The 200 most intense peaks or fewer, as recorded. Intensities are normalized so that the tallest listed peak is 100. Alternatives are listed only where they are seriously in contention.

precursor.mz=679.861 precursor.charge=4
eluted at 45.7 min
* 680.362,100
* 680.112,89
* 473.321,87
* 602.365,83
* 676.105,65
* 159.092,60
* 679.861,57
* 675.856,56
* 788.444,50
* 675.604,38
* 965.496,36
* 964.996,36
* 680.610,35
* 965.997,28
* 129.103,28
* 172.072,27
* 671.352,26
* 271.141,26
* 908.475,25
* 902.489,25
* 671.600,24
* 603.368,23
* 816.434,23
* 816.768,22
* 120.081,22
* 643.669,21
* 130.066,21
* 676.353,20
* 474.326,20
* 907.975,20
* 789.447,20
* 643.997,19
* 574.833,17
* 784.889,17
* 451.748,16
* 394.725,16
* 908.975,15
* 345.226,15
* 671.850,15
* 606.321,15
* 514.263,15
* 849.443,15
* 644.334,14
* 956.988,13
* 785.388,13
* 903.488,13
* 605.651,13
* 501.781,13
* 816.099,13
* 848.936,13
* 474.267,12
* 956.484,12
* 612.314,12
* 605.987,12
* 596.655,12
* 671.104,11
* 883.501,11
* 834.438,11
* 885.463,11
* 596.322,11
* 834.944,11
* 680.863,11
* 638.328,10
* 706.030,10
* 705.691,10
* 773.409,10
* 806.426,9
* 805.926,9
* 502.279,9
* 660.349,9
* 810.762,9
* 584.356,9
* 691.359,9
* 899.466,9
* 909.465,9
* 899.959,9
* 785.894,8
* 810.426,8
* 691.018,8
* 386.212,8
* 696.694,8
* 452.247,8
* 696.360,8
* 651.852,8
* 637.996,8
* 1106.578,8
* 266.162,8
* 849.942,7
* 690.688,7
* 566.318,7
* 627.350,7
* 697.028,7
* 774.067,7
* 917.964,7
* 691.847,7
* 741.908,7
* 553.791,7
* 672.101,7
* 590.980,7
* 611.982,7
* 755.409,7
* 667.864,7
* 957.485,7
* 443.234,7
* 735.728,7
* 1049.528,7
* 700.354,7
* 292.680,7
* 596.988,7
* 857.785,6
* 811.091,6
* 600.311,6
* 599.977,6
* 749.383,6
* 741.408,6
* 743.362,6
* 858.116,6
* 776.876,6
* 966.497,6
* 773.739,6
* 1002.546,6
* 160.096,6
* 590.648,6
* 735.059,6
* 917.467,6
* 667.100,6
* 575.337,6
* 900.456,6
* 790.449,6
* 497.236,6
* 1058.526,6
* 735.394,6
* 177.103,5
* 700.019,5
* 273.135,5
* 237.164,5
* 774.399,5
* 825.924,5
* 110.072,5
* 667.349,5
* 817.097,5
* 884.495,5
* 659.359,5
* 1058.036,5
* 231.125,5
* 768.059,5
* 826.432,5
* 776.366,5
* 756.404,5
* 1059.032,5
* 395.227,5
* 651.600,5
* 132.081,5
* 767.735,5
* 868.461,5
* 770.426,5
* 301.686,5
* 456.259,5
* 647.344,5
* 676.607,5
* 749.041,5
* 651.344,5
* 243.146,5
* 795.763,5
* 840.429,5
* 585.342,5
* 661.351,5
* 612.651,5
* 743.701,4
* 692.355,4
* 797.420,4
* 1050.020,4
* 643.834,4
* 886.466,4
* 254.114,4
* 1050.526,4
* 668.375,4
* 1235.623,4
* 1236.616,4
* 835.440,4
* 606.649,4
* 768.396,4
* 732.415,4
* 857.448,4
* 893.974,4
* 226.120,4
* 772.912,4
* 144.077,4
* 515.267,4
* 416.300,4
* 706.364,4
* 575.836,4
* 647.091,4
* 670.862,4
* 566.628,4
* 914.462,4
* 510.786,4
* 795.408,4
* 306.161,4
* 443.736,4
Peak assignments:
* 680.362 = parent++++ 13C2
* 680.112 = parent++++ 13C
* 473.321 = y4+
* 602.365 = y5+
* 676.105 = parent-NH3++++ 13C2
* 159.092 = imm W
* 679.861 = parent++++
* 675.856 = parent-NH3++++ 13C
* 788.444 = y6+
* 675.604 = parent-NH3++++
* 965.496 = b16++ 13C
* 964.996 = b16++
* 680.610 = parent++++ 13C3
* 965.997 = b16++ 13C2
* 129.103 = y1-H2O+
* 172.072 = b2+
* 271.141 = b3+
* 908.475 = b15++ 13C
* 902.489 = y7+
* 603.368 = y5+ 13C
* 816.434 = y19+++ 13C
* 816.768 = y19+++ 13C2
* 120.081 = imm F
* 643.669 = b16+++
* 676.353 = parent-NH3++++ 13C3
* 474.326 = y4+ 13C
* 907.975 = b15++
* 789.447 = y6+ 13C
* 574.833 = b10++
* 784.889 = y12++
* 451.748 = y7++
* 394.725 = y6++
* 908.975 = b15++ 13C2
* 606.321 = b15+++ 13C2
* 514.263 = b5+
* 849.443 = y13++ 13C
* 956.988 = b16-NH3++ 13C
* 785.388 = y12++ 13C
* 903.488 = y7+ 13C
* 605.651 = b15+++
* 501.781 = b9-H2O++
* 816.099 = y19+++
* 848.936 = y13++
* 956.484 = b16-NH3++
* 612.314 = y14+++ 13C
* 605.987 = b15+++ 13C
* 883.501 = b8+
* 834.438 = b14++
* 885.463 = y7-NH3+
* 834.944 = b14++ 13C
* 706.030 = b17+++ 13C
* 705.691 = b17+++
* 773.409 = y18+++
* 806.426 = b13++ 13C
* 805.926 = b13++
* 502.279 = b9-H2O++ 13C
* 584.356 = y5-H2O+
* 899.466 = b15-NH3++
* 785.894 = y12++ 13C2
* 386.212 = y6-NH3++
* 452.247 = y7++ 13C
* 1106.578 = y9+
* 266.162 = internal-KH
* 849.942 = y13++ 13C2
* 566.318 = b10-NH3++
* 627.350 = b6+
* 774.067 = y18+++ 13C2
* 917.964 = y14++ 13C
* 691.847 = y11++
* 741.908 = b12++ 13C
* 553.791 = y9++
* 611.982 = y14+++
* 755.409 = b7+
* 957.485 = b16-NH3++ 13C2
* 443.234 = y7-NH3++
* 735.728 = y17+++ 13C2
* 1049.528 = b17-NH3++
* 292.680 = y5-H2O++
* 857.785 = b21+++ 13C
* 741.408 = b12++
* 858.116 = b21+++ 13C2
* 966.497 = b16++ 13C3
* 773.739 = y18+++ 13C
* 1002.546 = b9-H2O+
* 160.096 = imm W 13C
* 735.059 = y17+++
* 917.467 = y14++
* 575.337 = b10++ 13C
* 790.449 = y6+ 13C2
* 497.236 = b5-NH3+
* 735.394 = y17+++ 13C
* 237.164 = y4++
* 774.399 = y18+++ 13C3
* 825.924 = b14-NH3++
* 110.072 = imm H
* 817.097 = y19+++ 13C3
* 659.359 = b11-NH3++
* 1058.036 = b17++
* 826.432 = b14-NH3++ 13C
* 395.227 = y6++ 13C
* 301.686 = y5++
* 456.259 = internal-EGLR
* 243.146 = a3+
* 840.429 = y13-NH3++
* 585.342 = y5-NH3+
* 612.651 = y14+++ 13C2
* 797.420 = b13-NH3++
* 886.466 = y7-NH3+ 13C
* 254.114 = b3-NH3+
* 1235.623 = y10+
* 1236.616 = y10+ 13C
* 835.440 = b14++ 13C2
* 857.448 = b21+++
* 144.077 = a2+
* 515.267 = b5+ 13C
* 416.300 = y3+
* 706.364 = b17+++ 13C2
* 575.836 = b10++ 13C2
* 510.786 = b9++
* 443.736 = y7-NH3++ 13C
Ranking:
* NGVKDIQKHKWFEGFNWEGLRK (confidence 99%)
Chemical formula: C126H186N36O32 | Intensity explained: 76% | Organism: Homo sapiens | Neutral mass: 2715.415 Da | Residues the ladder does not order: N1-G2, L20-R21

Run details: The sample originates from Homo sapiens. Enzyme: trypsin. Tandem mass spectra were obtained by HCD.